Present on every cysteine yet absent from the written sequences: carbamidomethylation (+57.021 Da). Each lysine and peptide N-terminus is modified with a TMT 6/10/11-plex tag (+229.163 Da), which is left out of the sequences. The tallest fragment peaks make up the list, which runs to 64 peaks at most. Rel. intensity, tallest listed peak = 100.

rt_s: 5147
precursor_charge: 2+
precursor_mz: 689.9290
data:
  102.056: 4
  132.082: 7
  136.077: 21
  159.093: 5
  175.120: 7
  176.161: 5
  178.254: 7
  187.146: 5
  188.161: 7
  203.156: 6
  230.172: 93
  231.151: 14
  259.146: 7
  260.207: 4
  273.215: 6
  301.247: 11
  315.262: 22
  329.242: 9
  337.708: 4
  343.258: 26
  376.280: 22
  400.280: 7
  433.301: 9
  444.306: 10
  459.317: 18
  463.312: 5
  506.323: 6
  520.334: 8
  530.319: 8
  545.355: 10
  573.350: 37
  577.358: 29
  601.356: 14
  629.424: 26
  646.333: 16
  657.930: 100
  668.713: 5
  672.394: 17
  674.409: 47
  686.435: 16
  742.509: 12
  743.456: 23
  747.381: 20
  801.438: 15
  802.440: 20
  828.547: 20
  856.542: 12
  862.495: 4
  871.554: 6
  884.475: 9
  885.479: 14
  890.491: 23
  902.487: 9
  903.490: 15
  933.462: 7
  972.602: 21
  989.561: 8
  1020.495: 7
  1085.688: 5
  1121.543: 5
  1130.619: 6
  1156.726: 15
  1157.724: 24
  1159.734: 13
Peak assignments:
mz,ion
102.056,imm. E
230.172,tag ion
315.262,a1
343.258,b1
376.280,y1
444.306,b2
459.317,y2-CH4SO
545.355,a3
573.350,b3
629.424,y4-CH4SO
657.930,parent-CH4SO^2
686.435,b4
742.509,y5-CH4SO
743.456,b5
828.547,a6
856.542,b6
871.554,y6-CH4SO
972.602,y7-CH4SO
Ranking:
#1 ITEIGIM[Oxidation]K - 0.99
Modifications: oxidation on M7
Elemental formula: C56[13C]8H113N11[15N]2O17S
Calculated monoisotopic mass: 1377.8307 Da
Share of listed intensity explained: 48%
Bond coverage: 7 of 7
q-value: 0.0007
Species: Desulfitobacterium hafniense
Neutral mass: 1377.843 Da

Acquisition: The origin of the sample is Desulfitobacterium hafniense DCB-2. Sample conditions: strain: DCB-2; material: cells; extract: OFF-Gel peptide fraction; fraction: 07. Digestion was done with trypsin. Spectra were recorded on Orbitrap Fusion Lumos using HCD fragmentation.